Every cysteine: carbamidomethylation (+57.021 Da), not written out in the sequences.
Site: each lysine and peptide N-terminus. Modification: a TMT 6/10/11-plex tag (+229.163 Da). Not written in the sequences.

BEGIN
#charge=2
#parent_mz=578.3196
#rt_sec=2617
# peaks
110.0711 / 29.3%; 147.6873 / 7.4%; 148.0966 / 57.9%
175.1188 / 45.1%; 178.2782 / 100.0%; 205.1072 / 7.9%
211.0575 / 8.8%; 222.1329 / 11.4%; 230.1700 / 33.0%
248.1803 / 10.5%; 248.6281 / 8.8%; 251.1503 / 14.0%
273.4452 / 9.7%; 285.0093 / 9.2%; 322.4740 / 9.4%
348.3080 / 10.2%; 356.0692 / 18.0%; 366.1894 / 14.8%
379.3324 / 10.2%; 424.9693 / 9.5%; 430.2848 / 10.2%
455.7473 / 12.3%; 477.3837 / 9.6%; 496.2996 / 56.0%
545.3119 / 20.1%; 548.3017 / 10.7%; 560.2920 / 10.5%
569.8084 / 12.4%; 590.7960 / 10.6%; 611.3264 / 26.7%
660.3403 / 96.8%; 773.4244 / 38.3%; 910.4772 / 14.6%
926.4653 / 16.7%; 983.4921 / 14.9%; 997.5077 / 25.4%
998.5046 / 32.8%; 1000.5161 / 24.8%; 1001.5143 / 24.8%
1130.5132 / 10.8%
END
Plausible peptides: {"SLDDLHAR": "99%"}
Molecular formula: C46[13C]4H83N14[15N]O16; Calculated monoisotopic mass: 1154.6247 Da; Intensity explained: 47%; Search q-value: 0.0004; Precursor neutral mass: 1154.625 Da; Specificity: one end was not made by the enzyme
Peaks accounted for:
175.1188 y1
496.2996 y4
611.3264 y5
430.2848 b2
545.3119 b3
660.3403 b4
773.4244 b5
910.4772 b6
455.7473 b6^2
366.1894 y3-NH3
569.8084 p-NH3^2
251.1503 int. LH
110.0711 immonium H
230.1700 whole tag

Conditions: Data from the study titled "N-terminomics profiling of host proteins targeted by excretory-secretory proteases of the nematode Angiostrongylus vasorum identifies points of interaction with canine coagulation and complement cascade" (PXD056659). Species listed for the study: Canis lupus familiaris and Angiostrongylus vasorum. Sample conditions: material: plasma (citrate); health: healthy; tmt channels: Angiostrongylus vasorum ESP-treated and PBS control, 5 dogs each; extract: post-polymer N-terminal peptides (TAILS). Protein digestion was performed with trypsin. Instrument: Orbitrap Fusion Lumos (fragmentation by HCD).